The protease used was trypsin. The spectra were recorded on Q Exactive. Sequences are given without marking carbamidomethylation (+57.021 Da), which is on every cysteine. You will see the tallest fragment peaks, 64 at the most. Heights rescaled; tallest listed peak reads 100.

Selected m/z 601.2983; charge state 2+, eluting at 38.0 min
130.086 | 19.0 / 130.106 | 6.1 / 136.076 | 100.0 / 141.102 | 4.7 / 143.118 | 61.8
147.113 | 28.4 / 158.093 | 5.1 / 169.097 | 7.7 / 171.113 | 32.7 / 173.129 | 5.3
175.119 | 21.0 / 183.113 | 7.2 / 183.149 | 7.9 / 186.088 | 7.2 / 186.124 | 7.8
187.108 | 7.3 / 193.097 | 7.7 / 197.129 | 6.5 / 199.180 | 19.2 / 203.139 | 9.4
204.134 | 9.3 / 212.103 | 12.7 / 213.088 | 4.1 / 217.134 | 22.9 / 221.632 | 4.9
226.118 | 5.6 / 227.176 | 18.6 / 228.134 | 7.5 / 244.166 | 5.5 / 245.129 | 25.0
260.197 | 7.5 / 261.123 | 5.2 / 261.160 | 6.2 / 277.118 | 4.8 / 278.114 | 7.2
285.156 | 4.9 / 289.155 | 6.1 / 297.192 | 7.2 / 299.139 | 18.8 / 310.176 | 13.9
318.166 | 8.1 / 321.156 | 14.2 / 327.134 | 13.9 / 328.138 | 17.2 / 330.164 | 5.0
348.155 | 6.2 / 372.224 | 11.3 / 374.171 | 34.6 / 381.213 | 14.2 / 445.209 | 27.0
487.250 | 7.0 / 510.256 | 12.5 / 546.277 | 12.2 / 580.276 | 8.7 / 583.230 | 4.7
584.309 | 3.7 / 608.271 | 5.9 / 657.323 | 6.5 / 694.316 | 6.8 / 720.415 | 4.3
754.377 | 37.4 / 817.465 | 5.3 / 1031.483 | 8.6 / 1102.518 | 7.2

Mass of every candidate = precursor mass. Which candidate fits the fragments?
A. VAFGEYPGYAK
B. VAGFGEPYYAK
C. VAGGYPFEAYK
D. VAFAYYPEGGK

C, namely VAGGYPFEAYK.

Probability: 99%
Fragment ions: 130.086 y1-NH3; 136.076 Y immonium; 143.118 a2; 147.113 y1; 171.113 b2; 186.088 AGG internal; 217.134 PF-CO internal; 228.134 b3; 245.129 PF internal; 261.123 YP internal; 277.118 FE internal; 278.114 GGY internal; 285.156 b4; 310.176 y2; 348.155 FEA internal; 374.171 PFE internal; 381.213 y3; 445.209 PFEA internal; 510.256 y4; 608.271 PFEAY internal; 657.323 y5; 754.377 y6; 1031.483 y9; 1102.518 y10